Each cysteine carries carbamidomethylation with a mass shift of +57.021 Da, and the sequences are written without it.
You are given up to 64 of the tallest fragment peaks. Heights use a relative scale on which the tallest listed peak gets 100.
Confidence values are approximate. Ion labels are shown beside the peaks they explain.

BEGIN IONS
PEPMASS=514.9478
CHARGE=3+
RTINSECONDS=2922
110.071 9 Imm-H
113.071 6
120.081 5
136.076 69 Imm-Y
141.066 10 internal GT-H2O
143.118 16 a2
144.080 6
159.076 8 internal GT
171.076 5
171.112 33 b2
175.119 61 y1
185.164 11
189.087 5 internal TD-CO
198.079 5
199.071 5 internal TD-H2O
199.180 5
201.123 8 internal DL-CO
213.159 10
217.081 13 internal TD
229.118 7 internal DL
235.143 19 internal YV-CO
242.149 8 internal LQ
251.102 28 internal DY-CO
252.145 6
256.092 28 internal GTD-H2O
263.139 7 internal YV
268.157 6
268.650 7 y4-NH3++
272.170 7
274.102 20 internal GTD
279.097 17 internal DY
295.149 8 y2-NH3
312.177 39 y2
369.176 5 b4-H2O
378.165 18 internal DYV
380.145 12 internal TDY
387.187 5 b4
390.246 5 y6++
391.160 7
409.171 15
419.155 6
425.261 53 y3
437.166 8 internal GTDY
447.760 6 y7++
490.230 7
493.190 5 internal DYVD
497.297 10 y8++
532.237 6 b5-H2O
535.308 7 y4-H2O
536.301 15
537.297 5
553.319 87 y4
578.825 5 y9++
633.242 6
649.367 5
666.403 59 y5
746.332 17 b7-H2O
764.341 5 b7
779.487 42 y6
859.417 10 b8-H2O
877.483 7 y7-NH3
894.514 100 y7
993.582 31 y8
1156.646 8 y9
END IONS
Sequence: LGTDYVDLLQIHR
Assignment confidence: 0.99
Calculated monoisotopic mass: 1541.8202 Da; Precursor mass error: +0.9 ppm; Bond coverage: 10 of 12; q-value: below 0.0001

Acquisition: The peptides come from proteins digested with trypsin. Instrument = Q Exactive; fragmentation = HCD.